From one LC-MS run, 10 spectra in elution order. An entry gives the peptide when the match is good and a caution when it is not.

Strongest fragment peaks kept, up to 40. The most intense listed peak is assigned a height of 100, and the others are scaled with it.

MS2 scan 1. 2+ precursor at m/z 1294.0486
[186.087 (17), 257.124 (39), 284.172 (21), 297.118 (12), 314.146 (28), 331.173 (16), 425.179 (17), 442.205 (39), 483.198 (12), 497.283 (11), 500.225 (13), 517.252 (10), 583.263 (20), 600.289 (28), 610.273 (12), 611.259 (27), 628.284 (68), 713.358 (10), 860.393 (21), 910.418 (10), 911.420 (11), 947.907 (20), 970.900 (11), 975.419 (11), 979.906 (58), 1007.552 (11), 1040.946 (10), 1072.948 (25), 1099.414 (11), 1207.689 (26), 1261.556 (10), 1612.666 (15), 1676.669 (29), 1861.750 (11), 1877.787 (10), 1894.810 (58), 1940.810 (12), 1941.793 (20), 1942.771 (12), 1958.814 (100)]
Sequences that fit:
1. GQQQWPGQGQEEEEDM[+15.9949]SENVHK picked at isotope +1, confident
Calculated mass: 2585.0725 Da
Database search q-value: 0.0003
Fragment annotation: y17 (1958.814), b5 (628.284), y17-CH4SO (1894.810), y17++ (979.906), internal QQ (257.124), b4 (442.205), y14 (1676.669), b3 (314.146), a5 (600.289), b5-NH3 (611.259), y18++ (1072.948), y7 (860.393), y2 (284.172), y17-NH3 (1941.793), y17-CH4SO++ (947.907), b4-NH3 (425.179), b2 (186.087), y14-CH4SO (1612.666), b3-NH3 (297.118), b5-H2O (610.273), y4 (497.283), y17-H2O++ (970.900), y8-CH4SO (911.420), y8 (975.419), y16 (1861.750), y18-CH4SO++ (1040.946), b8 (910.418), y6 (713.358)

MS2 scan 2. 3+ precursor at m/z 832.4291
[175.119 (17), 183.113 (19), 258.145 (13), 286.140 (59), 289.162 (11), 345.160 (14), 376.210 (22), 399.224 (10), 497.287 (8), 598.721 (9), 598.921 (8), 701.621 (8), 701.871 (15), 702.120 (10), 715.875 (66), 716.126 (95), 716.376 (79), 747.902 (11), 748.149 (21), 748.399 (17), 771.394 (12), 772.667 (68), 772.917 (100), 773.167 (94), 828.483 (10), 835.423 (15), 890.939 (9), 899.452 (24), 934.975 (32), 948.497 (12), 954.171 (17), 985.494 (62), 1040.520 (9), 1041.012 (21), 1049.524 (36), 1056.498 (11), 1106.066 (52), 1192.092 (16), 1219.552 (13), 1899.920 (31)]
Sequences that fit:
1. ASASAVAFGMGLFSEKGNLGPGRNR picked at isotope +1, possible
Fragment annotation: y14++ (772.917), y13++ (716.376), y1 (175.119), y2 (289.162)

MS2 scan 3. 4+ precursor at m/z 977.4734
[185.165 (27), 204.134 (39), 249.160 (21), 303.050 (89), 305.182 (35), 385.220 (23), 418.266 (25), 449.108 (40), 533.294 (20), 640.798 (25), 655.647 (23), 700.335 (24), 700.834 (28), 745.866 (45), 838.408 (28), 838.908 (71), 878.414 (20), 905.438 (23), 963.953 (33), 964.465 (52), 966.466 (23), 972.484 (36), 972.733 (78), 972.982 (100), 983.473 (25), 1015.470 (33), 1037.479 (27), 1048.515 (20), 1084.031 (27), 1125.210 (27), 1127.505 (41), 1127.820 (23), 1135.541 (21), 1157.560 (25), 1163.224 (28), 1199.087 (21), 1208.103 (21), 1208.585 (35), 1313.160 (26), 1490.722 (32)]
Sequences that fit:
1. RLDESHRWGELESGQTTIAFTPLHQHETDDLTGK picked at isotope +2, probable
Calculated mass: 3903.8776 Da
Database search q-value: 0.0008
Fragment annotation: parent-H2O++++ iso2 (972.982), parent-H2O++++ iso1 (972.733), y13++ (745.866), y2 (204.134), parent-H2O++++ (972.484), y3 (305.182), y9 (1015.470), y13 (1490.722), b30+++ (1163.224), b19++ (1084.031), b23++ (1313.160), y11++ (640.798), b20++ (1157.560), y4 (418.266), b3 (385.220), y16++ (905.438), y22++ (1199.087), b18++ (1048.515), y8 (878.414), y5 (533.294)

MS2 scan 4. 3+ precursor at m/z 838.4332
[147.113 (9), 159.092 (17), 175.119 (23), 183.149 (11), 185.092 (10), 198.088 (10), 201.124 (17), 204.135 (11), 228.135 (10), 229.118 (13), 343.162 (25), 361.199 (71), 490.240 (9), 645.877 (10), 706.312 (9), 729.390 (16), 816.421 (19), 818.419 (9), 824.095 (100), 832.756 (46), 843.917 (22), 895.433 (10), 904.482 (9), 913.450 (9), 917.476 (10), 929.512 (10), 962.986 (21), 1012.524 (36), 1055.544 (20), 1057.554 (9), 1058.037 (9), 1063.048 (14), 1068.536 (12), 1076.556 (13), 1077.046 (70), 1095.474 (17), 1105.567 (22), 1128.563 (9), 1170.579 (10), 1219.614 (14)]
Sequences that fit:
1. [+43.0058]-GPFQVVRPPLRQPYESEEWR, unlikely
Fragment annotation: y2 (361.199), b18++ (1077.046), parent-NH3+++ (832.756), b17++ (1012.524), y1 (175.119), y13++ (843.917), y15-NH3++ (962.986), imm(W) (159.092), y8 (1095.474), y17-NH3++ (1076.556), b18-NH3++ (1068.536), internal QV (228.135), b11++ (645.877), b2 (198.088), y3 (490.240), y14-NH3++ (913.450), y5 (706.312), b15++ (904.482)

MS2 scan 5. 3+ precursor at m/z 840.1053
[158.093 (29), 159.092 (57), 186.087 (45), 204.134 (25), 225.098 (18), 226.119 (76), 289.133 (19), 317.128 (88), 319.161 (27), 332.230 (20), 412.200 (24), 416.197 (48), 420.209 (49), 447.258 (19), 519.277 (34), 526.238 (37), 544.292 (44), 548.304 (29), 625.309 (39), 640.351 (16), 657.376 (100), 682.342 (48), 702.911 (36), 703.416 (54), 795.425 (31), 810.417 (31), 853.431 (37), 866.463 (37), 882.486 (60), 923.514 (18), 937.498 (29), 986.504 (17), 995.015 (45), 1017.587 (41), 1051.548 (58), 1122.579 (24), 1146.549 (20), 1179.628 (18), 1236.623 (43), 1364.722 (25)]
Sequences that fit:
1. KNAMVLPQWNVNANAALYVTN[+0.9840]GK picked at isotope +1, probable
Calculated mass: 2516.2846 Da
Protein: 12S seed storage protein CRB (CRB, P15456)
Fragment annotation: b6 (657.376), internal NAM (317.128), b2-NH3 (226.119), b8 (882.486), y10 (1051.548), imm(W) (159.092), y4 (420.209), y6 (682.342), internal NAMV (416.197), internal NA (186.087), b5 (544.292), y12 (1236.623), internal PQWNV (625.309), internal PQWN (526.238), b16-NH3++ (853.431), y8 (866.463), y5 (519.277), y7 (795.425), internal NA-CO (158.093), y9 (937.498), y3 (319.161), y2 (204.134), y11 (1122.579), internal PQW (412.200), internal ALYV (447.258), b6-NH3 (640.351)

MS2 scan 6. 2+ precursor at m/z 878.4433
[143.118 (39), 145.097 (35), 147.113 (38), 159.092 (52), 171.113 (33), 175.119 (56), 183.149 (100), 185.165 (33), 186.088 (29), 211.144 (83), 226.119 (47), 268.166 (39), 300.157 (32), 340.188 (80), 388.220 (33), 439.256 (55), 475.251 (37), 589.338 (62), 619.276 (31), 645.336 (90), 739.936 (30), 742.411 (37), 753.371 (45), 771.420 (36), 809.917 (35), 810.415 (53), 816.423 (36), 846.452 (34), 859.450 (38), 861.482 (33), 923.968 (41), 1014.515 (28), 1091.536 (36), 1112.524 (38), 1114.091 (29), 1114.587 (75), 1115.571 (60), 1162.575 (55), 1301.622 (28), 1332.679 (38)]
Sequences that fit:
1. GLEMLVGKDFNMSWK picked at isotope +1, unlikely
Fragment annotation: imm(W) (159.092), a2 (143.118), y1 (147.113), y9 (1112.524), b2 (171.113), b3 (300.157)

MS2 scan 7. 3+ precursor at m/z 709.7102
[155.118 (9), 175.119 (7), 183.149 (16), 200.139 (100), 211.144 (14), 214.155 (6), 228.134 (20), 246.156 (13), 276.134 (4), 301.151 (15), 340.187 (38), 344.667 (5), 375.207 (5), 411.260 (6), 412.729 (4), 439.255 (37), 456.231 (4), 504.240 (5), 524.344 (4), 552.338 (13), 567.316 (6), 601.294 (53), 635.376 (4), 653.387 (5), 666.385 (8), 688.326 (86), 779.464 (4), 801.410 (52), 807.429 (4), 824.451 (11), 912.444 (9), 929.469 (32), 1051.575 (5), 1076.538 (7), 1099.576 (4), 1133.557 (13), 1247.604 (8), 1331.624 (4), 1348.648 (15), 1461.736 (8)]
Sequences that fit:
1. [+57.0215]-GLPLEVITNGFQISPEEAR, possible
Fragment annotation: a2 (200.139), y6 (688.326), y5 (601.294), y7 (801.410), internal PLE (340.187), internal PLEV (439.255), y8 (929.469), b2 (228.134), internal LP-CO (183.149), y12 (1348.648), y5++ (301.151), internal LP (211.144), y2 (246.156), internal PLEVI (552.338), y10 (1133.557), y8-NH3 (912.444), b6 (666.385), y11 (1247.604), y13 (1461.736), y9 (1076.538), y1 (175.119), b5 (567.316), y4 (504.240), y6++ (344.667), b10 (1051.575), internal PLEVIT (653.387), y8-H2O++ (456.231), internal FQ (276.134), y12-NH3 (1331.624), b7 (779.464)

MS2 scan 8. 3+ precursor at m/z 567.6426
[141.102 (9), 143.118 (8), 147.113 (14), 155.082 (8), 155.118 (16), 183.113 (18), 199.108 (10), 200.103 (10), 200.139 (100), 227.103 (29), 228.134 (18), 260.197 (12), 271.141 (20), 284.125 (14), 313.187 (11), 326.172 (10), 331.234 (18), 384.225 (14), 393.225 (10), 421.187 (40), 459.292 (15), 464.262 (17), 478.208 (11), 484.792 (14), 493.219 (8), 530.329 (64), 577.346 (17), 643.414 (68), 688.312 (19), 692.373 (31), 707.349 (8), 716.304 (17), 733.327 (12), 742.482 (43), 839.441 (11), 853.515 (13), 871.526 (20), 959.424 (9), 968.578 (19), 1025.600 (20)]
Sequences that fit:
1. NIFN[-17.0265]GFGPEVIAQALK, likely
Fragment annotation: a2 (200.139), y6 (643.414), y5 (530.329), y7 (742.482), internal PE (227.103), y10 (1025.600), y8 (871.526), internal AQA (271.141), y9 (968.578), y3 (331.234), b2 (228.134), b7-NH3 (716.304), y4 (459.292), internal GPE (284.125), y1 (147.113), internal IAQA (384.225), y9++ (484.792), y8-H2O (853.515), b7 (733.327), y2 (260.197), internal IAQ (313.187), internal AQ (200.103), internal PE-CO (199.108), internal PEV (326.172), b9 (959.424), internal GP (155.082)

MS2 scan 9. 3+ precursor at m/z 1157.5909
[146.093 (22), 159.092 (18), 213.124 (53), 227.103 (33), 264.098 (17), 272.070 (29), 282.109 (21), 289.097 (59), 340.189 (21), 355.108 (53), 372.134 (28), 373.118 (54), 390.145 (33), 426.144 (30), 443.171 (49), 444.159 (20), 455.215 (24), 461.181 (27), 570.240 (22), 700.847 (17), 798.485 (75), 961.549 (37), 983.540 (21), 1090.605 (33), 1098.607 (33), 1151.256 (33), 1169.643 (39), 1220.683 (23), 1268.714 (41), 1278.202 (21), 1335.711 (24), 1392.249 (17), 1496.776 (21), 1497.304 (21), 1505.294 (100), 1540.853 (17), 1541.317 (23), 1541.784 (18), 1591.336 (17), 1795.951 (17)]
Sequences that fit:
1. QC[+57.0215]TAPELDDFLTLAVYNHIVAHYPINVSRL picked at isotope +1, confident
Calculated mass: 3468.7500 Da
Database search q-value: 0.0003
Fragment annotation: y26++ (1505.294), y7 (798.485), b2 (289.097), b3-NH3 (373.118), b4-H2O (443.171), y11 (1268.714), y10 (1169.643), y8 (961.549), parent-H2O+++ (1151.256), y19++ (1090.605), b3 (390.145), internal PE (227.103), y9 (1098.607), b2-NH3 (272.070), b3-H2O (372.134), b4 (461.181), internal PELD (455.215), y23++ (1335.711), y21++ (1220.683), internal PELDD (570.240), y26-NH3++ (1496.776), internal PEL (340.189), y22++ (1278.202), y17++ (983.540), b4-NH3 (444.159), y28++ (1591.336), y24++ (1392.249), y15 (1795.951)

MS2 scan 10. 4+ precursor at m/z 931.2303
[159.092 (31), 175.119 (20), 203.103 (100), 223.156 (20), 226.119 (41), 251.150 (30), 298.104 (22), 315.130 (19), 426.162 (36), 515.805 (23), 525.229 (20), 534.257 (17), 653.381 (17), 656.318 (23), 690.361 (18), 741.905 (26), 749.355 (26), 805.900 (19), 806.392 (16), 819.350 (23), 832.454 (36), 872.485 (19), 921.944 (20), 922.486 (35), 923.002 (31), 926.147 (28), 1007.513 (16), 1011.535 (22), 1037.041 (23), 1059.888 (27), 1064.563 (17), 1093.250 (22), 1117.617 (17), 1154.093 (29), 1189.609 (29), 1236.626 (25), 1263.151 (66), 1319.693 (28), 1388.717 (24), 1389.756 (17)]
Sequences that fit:
1. EGEQVFGVVHIFASFNDTFIHVTDLSGRETLVR picked at isotope +2, probable
Calculated mass: 3718.8744 Da
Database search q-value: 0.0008
Fragment annotation: y22++ (1263.151), b4-H2O (426.162), y20++ (1154.093), y21++ (1189.609), y23++ (1319.693), y28+++ (1059.888), y13++ (741.905), y18++ (1037.041), y9++ (515.805), b3-H2O (298.104), y1 (175.119), b5-H2O (525.229), internal GEQ (315.130)

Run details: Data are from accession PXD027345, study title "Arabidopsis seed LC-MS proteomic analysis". Species sampled: Arabidopsis thaliana. The study follows total protein levels in Arabidopsis seeds at five physiological stages of germination: dry seed and 6, 26, 48 and 72 hours after imbibition, each in three biological replicates. The proteome was compared with total and polysome-associated mRNA from the same extracts to test whether changes in polysome association precede changes in protein abundance. Conditions of this sample: strain: Columbia-0; material: germinating seeds; genotype: wild type; extract: total protein, chloroform/methanol precipitation, tryptic digest. The digest was prepared with trypsin. Instrument = Q Exactive HF; fragmentation = HCD.